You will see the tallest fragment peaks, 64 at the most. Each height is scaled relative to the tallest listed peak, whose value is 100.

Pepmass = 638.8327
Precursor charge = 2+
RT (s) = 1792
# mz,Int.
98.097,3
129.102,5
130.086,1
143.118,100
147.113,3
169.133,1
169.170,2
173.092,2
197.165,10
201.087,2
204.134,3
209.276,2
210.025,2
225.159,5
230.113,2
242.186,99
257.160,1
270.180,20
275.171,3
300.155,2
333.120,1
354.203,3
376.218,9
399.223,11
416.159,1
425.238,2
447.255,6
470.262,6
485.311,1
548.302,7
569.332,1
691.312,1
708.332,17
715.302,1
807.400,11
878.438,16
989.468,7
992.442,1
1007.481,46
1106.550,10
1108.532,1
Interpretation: (cam)-LVEAVC(cam)TATQK (moderate)
Precursor neutral mass: 1275.651 Da
Peaks accounted for: 129.10 = y1-H2O | 130.09 = y1-NH3 | 143.12 = a1 | 147.11 = y1 | 173.09 = int TA | 201.09 = int EA | 230.11 = int TQ | 242.19 = a2 | 257.16 = y2-H2O | 270.18 = b2 | 275.17 = y2 | 300.16 = int VEA | 333.12 = int C(cam)TA | 376.22 = y3 | 399.22 = b3 | 447.26 = y4 | 470.26 = b4 | 548.30 = y5 | 569.33 = b5 | 691.31 = y6-NH3 | 708.33 = y6 | 807.40 = y7 | 878.44 = y8 | 989.47 = y9-H2O | 1007.48 = y9 | 1106.55 = y10

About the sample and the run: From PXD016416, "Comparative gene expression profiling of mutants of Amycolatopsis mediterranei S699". The material is from Amycolatopsis mediterranei S699. Experimental condition: material: cells. The sample was digested using trypsin. What were the spectra measured on? Q Exactive.